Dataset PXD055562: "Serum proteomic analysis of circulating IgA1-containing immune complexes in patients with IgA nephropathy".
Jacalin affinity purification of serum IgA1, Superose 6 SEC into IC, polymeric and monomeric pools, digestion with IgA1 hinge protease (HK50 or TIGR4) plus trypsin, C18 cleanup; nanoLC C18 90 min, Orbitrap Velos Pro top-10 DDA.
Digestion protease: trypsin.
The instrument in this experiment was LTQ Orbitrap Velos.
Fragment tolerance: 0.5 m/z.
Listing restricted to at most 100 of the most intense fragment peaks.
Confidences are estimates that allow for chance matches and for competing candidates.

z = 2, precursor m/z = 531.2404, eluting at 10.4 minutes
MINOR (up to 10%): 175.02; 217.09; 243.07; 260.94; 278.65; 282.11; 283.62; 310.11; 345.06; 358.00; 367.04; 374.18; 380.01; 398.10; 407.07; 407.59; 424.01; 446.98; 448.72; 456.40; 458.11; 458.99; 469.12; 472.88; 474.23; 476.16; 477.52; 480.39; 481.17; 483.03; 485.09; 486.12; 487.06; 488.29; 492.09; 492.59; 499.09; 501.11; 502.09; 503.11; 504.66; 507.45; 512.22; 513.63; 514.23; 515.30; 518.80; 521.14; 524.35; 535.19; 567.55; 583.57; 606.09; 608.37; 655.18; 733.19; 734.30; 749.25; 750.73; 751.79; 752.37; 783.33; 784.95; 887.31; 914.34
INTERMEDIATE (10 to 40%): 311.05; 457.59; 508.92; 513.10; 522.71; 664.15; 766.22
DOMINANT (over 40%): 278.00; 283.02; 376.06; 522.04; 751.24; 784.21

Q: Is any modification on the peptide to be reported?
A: Nope.

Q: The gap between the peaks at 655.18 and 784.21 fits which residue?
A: For a gap of 129.03, the match is glutamate (E), with residue mass 129.04.

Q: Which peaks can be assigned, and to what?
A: 522.04 -> precursor-18^2+ | 751.24 -> y6 | 784.21 -> b6 | 278.00 -> y2 | 376.06 -> y6^2+ | 283.02 -> a2 | 457.59 -> y7^2+ | 311.05 -> b2 | 664.15 -> y5 | 766.22 -> b6-18 | 407.07 -> y3 | 655.18 -> b5 | 398.10 -> b3 | 535.19 -> y4 | 260.94 -> y2-17 | 733.19 -> y6-18 | 914.34 -> y7 | 499.09 -> a4 | 887.31 -> b7 | 380.01 -> b3-18 | 734.30 -> y6-18 iso1

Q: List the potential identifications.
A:
- FYSEKECR 99%

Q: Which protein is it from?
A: Protein AMBP (AMBP, P02760), residues 327 to 334.

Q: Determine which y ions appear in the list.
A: y2, y3, y4, y5, y6 and y7.

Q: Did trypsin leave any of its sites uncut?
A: The enzyme failed to cut after K5, giving a count of 1.